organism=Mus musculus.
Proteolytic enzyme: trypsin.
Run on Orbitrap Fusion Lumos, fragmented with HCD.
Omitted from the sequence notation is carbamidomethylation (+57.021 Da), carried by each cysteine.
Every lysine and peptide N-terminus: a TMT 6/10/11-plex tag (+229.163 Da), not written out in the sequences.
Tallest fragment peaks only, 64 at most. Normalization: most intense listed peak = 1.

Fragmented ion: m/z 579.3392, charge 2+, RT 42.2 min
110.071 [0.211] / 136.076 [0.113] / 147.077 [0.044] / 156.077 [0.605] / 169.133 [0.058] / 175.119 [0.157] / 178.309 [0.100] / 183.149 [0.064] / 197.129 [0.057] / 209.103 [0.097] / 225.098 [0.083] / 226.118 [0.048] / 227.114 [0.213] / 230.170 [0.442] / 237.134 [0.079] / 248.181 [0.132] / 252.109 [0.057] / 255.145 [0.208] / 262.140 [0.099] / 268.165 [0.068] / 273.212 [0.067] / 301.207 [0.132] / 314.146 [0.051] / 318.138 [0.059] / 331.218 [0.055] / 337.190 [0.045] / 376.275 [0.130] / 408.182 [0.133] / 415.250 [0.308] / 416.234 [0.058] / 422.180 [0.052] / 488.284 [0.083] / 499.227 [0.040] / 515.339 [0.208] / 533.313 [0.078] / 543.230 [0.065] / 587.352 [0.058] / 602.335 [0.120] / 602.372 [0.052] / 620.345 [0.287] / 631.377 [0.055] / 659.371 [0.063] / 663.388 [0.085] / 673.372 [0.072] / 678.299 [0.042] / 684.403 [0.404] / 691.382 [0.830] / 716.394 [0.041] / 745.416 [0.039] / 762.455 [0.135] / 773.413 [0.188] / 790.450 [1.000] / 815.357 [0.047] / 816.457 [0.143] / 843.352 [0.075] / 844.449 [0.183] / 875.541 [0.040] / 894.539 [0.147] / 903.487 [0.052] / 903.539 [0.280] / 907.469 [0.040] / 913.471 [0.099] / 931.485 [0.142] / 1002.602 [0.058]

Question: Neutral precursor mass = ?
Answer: Mass (neutral) 1156.664 Da, computed as (m/z − 1.00728) × 2.

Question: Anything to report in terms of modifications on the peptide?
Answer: No, none to report.

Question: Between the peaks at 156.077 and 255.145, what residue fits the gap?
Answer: gap=99.068; residue=valine (V); residue mass=99.068

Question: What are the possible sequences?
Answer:
  TTTSAVIVH	almost certain, 99%

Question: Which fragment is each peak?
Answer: 110.071 is imm H; 156.077 is y(1)+; 230.170 is whole tag; 237.134 is y(2)-H2O+; 255.145 is y(2)+; 331.218 is b(1)+; 533.313 is b(3)+; 602.335 is b(4)-H2O+; 620.345 is b(4)+; 663.388 is a(5)+; 673.372 is b(5)-H2O+; 691.382 is b(5)+; 762.455 is a(6)+; 790.450 is b(6)+; 875.541 is a(7)+; 903.539 is b(7)+; 1002.602 is b(8)+

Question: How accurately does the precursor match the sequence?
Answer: From the calculated m/z, 579.3400, an error of -1.4 ppm follows.

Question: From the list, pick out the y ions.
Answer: y1 and y2.

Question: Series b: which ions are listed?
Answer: b1, b3, b4, b5, b6, b7 and b8.